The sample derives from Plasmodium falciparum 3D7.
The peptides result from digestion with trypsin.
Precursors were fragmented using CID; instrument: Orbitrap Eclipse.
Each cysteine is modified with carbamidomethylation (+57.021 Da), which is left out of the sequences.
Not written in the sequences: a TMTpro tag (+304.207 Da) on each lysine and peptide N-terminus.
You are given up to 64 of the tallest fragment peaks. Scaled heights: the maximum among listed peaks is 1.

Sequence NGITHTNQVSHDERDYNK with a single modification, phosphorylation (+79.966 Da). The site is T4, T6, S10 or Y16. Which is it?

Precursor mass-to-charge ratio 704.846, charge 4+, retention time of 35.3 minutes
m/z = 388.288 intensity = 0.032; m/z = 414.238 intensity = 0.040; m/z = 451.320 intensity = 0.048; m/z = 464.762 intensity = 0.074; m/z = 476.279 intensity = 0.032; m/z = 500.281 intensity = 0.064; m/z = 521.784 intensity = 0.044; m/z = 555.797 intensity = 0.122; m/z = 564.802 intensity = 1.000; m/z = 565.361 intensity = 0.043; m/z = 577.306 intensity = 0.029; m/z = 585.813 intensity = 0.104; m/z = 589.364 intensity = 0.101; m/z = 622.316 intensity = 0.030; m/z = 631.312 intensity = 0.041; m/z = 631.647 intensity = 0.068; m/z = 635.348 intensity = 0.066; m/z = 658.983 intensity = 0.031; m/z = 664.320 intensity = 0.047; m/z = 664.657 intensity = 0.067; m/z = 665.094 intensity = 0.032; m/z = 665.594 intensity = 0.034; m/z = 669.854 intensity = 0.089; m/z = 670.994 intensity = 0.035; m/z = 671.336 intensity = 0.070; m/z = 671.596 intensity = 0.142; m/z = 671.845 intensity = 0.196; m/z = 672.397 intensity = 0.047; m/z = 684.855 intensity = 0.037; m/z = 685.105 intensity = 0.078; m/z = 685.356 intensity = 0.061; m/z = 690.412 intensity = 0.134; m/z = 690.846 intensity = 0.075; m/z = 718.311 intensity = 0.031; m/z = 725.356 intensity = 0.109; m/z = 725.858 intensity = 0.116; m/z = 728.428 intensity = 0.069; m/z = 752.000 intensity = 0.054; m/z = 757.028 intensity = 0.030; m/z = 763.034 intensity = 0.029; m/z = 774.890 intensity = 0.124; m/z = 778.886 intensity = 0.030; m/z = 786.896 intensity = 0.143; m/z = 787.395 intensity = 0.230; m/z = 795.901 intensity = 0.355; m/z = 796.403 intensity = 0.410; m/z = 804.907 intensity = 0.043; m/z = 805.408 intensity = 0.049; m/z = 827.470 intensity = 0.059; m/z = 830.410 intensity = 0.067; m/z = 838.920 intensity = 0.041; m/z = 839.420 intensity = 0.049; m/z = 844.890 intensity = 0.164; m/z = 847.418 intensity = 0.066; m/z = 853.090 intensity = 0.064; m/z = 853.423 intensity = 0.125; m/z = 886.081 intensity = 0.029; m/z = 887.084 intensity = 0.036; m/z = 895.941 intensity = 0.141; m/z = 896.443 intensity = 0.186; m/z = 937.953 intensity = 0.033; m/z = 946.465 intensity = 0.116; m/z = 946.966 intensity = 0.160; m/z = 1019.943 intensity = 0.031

The assignment to S10 agrees with b6++ at 464.762, b8++ at 585.813 and b9++ at 635.348, while the assignment to T6 does not. S10 accounts for b6++ at 464.762, b8++ at 585.813 and b4+ at 690.412, which T4 cannot do. S10 accounts for y6++ at 564.802, y8++ at 690.846 and b12++ at 844.890, which Y16 cannot do. The site is S10, that is, NGITHTNQVS[+79.9663]HDERDYNK.

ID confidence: 99%
Matched peaks:
451.32 y1+
565.36 y2+
728.43 y3+
500.28 y5++
564.80 y6++
622.32 y7++
690.85 y8++
476.28 b2+
589.36 b3+
690.41 b4+
827.47 b5+
414.24 b5++
464.76 b6++
521.78 b7++
585.81 b8++
635.35 b9++
844.89 b12++
555.80 y6-H2O++
725.36 y9-H3PO4++
774.89 y10-H3PO4++
838.92 y11-H3PO4++
895.94 y12-H3PO4++
946.47 y13-H3PO4++
672.40 b4-H2O+
577.31 b8-NH3++
669.85 b10-H3PO4++
795.90 b12-H3PO4++
725.86 y9-H3PO4++ 13C
796.40 b12-H3PO4++ 13C
839.42 y11-H3PO4++ 13C
896.44 y12-H3PO4++ 13C
946.97 y13-H3PO4++ 13C